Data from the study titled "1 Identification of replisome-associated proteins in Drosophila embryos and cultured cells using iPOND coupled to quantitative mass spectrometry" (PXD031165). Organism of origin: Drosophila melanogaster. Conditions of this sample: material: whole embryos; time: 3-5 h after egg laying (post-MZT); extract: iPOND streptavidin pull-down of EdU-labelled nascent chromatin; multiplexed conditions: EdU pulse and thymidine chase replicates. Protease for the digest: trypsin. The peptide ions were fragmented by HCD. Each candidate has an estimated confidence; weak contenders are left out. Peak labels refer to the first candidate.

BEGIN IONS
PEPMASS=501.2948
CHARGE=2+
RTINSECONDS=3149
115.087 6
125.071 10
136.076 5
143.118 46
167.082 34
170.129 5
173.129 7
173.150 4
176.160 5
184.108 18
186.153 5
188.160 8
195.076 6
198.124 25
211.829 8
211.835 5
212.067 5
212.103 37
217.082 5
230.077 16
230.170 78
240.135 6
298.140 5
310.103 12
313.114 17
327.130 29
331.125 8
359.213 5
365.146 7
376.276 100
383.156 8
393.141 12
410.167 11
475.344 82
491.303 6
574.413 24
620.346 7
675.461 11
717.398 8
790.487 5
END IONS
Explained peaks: 376.28 y1 +K(+229.16), 475.34 y2 +V, 574.41 y3 +V, 675.46 y4 +T, 790.49 y5 +D, 212.10 b2 +PN, 327.13 b3 +D, 195.08 b2-NH3, 310.10 b3-NH3, 410.17 b4-H2O, 184.11 a2, 217.08 int(DT), 230.08 int(ND), 313.11 int(NDT-H2O), 331.13 int(NDT), 230.17 tag ion
Best candidate: PNDTVVK(+229.16) (confident, 99%)
Mods: a TMT 6/10/11-plex tag on K7 | Chemical formula: C41[13C]4H77N10[15N]O14 | Calculated monoisotopic mass: 1000.5756 Da | Matched intensity: 65% | Backbone bonds with an ion: 5 of 6 | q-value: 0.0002 | Protein match: LD45860p (REG, Q9V3P3) | Protein positions: 2-8 | Species: Drosophila melanogaster | Precursor neutral mass: 1000.575 Da | Order taken from the database: P1-N2